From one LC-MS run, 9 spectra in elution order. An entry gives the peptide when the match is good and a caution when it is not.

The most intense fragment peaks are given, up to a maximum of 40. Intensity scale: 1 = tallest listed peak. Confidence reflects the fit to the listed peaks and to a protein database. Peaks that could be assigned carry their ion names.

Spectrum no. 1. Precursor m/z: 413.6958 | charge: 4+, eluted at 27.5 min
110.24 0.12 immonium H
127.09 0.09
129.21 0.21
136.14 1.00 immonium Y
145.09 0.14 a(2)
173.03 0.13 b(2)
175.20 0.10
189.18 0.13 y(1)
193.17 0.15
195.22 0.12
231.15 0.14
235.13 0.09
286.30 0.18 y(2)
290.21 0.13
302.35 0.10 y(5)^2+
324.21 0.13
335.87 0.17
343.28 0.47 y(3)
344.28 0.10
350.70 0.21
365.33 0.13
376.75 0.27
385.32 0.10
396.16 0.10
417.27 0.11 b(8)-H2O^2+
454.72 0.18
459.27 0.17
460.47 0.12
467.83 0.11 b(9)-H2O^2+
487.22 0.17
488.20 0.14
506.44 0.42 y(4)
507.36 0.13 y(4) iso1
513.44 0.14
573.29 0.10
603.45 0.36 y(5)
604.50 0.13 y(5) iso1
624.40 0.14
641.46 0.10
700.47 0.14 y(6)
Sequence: DGYGSPHHTPPYGPR(+14.02) 90%

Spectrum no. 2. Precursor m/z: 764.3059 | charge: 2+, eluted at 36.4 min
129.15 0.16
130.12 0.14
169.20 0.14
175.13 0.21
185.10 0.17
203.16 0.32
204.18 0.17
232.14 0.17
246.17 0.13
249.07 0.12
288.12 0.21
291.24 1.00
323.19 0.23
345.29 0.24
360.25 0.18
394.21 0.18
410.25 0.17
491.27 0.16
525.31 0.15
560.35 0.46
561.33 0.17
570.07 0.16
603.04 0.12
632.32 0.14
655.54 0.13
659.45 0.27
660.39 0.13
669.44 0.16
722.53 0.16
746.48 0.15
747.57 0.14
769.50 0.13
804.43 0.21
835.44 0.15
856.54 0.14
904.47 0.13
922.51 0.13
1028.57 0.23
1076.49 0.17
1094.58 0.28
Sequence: unknown

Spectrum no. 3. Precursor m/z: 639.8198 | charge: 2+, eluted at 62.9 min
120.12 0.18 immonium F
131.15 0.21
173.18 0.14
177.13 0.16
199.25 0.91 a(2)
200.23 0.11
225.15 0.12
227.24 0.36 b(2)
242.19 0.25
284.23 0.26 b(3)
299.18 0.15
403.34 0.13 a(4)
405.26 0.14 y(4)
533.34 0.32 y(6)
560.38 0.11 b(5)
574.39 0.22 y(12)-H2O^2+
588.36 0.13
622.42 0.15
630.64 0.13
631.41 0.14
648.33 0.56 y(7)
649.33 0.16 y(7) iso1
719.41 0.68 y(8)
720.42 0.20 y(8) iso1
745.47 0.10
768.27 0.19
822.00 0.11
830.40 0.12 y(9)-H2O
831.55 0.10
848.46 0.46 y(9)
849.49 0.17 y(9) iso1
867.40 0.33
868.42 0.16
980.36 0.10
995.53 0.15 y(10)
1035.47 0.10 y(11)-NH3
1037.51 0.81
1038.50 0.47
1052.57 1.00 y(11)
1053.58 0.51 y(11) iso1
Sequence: LLGFEAN(+0.98)GANGSK 98%

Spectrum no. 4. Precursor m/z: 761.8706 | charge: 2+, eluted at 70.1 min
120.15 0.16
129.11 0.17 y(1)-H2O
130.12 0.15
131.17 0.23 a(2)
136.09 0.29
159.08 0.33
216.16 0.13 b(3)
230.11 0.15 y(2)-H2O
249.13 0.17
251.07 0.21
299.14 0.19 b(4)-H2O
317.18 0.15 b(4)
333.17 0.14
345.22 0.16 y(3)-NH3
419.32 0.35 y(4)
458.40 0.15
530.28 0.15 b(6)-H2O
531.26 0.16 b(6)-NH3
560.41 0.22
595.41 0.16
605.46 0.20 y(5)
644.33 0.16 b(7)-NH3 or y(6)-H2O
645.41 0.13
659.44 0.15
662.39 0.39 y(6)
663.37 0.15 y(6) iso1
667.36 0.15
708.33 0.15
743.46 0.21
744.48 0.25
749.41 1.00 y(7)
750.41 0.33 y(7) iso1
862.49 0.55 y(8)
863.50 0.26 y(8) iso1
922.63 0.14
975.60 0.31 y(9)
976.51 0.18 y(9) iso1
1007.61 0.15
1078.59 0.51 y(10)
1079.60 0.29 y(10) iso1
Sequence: SAGTQCLISGWGNTK 90%

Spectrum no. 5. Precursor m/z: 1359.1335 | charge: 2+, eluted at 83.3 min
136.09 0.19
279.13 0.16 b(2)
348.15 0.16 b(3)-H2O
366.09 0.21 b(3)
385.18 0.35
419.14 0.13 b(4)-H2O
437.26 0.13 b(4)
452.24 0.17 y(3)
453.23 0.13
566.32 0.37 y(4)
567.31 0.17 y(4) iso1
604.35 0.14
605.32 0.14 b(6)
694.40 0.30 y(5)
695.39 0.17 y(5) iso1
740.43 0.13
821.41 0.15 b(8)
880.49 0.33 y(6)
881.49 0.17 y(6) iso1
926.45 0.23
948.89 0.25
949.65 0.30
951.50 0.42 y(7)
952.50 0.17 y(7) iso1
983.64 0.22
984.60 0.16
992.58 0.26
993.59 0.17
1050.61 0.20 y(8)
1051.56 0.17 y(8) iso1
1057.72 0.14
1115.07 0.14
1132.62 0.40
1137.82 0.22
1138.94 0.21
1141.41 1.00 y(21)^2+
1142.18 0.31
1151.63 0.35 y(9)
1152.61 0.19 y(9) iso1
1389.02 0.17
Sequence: YDSAPATDGSGTALGW(+15.99)TVAWKNNYR 65%

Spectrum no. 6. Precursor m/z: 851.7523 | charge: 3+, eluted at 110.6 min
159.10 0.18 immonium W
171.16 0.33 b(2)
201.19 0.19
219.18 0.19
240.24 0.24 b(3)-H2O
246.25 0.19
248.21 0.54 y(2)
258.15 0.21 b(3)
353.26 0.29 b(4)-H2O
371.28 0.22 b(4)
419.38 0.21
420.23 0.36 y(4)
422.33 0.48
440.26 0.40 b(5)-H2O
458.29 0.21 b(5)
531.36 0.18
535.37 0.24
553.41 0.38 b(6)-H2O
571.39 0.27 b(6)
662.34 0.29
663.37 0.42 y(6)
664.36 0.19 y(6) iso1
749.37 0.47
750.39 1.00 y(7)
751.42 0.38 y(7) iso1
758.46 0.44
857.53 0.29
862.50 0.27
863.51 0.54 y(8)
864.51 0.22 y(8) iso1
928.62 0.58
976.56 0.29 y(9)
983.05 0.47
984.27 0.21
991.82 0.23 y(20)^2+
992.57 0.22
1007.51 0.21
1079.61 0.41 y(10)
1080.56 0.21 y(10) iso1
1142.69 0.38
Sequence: VASISLPTSCASAGTQCLISGWGN[+0.9840]TK 85%

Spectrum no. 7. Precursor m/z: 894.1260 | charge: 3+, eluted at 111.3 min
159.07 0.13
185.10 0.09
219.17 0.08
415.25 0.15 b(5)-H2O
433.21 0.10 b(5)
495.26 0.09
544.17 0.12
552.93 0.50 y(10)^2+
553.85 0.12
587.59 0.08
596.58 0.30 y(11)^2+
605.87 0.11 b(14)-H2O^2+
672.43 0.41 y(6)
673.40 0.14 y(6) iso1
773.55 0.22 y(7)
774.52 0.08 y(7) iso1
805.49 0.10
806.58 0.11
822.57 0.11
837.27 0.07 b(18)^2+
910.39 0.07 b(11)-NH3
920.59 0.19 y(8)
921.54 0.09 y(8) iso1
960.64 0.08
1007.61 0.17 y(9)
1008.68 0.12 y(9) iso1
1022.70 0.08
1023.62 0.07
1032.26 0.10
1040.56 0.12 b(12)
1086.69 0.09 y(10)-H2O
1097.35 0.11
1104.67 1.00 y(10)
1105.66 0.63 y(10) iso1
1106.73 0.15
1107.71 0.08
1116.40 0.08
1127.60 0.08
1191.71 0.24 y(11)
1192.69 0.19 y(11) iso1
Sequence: GNSSSPAPAASITSM(+15.99)LSPSFTPTSVIR selected as M+1 90%

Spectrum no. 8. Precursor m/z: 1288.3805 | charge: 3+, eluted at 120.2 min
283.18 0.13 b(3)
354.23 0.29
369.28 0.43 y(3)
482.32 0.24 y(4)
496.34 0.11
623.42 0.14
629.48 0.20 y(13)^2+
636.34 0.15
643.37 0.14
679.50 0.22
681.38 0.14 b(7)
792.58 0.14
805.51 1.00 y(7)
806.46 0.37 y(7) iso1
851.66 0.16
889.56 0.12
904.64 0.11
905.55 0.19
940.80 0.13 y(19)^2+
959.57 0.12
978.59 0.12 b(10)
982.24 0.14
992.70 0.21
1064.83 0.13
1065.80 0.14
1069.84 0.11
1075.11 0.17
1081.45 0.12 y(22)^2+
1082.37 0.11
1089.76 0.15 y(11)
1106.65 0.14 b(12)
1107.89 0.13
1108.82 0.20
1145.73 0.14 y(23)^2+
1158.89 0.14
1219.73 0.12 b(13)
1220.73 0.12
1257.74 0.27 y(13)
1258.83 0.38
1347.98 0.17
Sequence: KPGILGDSPLGALQPGAQPANPLLGELPAGGGLPPELPPR selected as M+1 80% or KPGILGDSPLGALQPGAQPAN(+0.98)PLLGELPAGGGLPPELPPR 5%

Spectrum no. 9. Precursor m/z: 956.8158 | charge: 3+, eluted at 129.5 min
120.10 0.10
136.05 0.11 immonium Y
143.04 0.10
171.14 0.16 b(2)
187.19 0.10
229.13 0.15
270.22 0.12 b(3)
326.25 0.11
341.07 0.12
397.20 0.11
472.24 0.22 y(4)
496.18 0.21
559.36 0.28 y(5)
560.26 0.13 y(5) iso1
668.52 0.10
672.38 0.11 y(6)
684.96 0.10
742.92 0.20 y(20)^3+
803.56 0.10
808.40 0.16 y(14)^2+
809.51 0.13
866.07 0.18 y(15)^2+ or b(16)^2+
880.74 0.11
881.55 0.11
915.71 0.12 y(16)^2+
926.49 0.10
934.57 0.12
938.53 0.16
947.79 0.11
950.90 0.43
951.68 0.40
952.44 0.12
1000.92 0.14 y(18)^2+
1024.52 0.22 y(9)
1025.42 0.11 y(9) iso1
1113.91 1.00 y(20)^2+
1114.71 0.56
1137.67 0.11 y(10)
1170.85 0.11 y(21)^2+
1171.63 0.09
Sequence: GLVEENPEVAVDCVIYLSQHISPAER selected as M+1 90%

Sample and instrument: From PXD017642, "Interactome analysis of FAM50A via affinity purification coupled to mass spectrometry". The sample is from Homo sapiens. Conditions of this sample: strain: HEK-293T/17; material: cells, whole-cell extract; extract: streptavidin affinity purification, on-bead tryptic digest. Digest: trypsin. Run on Orbitrap Fusion, fragmented with HCD. Fragment m/z values are accurate only to about 0.5.